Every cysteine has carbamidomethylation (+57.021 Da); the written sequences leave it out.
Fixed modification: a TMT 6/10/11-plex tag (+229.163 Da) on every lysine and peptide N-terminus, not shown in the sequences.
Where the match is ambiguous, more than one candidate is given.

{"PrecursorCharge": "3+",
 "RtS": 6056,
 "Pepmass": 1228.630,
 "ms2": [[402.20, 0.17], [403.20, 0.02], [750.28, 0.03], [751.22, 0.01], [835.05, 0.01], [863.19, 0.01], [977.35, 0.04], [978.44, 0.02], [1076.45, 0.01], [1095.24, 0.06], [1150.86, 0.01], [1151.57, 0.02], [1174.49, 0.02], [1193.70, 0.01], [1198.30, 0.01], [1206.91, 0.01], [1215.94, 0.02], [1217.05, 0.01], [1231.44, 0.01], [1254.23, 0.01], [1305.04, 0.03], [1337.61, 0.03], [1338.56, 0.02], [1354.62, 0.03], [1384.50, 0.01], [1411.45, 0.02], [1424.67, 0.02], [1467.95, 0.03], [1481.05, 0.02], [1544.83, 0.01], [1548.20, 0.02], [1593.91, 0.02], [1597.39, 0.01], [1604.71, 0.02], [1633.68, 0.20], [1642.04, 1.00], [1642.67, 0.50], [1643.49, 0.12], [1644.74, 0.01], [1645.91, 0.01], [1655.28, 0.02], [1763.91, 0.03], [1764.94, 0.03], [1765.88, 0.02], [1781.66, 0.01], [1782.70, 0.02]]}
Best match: GDPPQLSNSEEREFSPSFINFVNLCLTK (99%)
Mods: only the fixed ones
Share of listed intensity explained: 62%
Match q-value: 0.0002
Protein: Dual specificity mitogen-activated protein kinase kinase 4 (Map2k4, P47809)
Location: 321-348
Taxon: Mus musculus
Measured neutral mass: 3682.868 Da
Peak annotations: y4 750.28; y6 977.35; y9 1337.61; y18++ 1215.94; y26++ 1642.04; b2 402.20; b21++ 1305.04; b22++ 1354.62; b23++ 1411.45; b24++ 1467.95; b26++ 1604.71; y13-H2O 1763.91; y26-NH3++ 1633.68; b2 isotope 403.20; y4 isotope 751.22; y6 isotope 978.44; y9 isotope 1338.56; y13-H2O isotope 1764.94

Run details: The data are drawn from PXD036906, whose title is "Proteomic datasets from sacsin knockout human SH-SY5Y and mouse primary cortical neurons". Source species: Mus musculus. The protein sample was treated with trypsin for digestion. Fragmentation = CID. Fragment masses are of low resolution, good to about 0.5 m/z.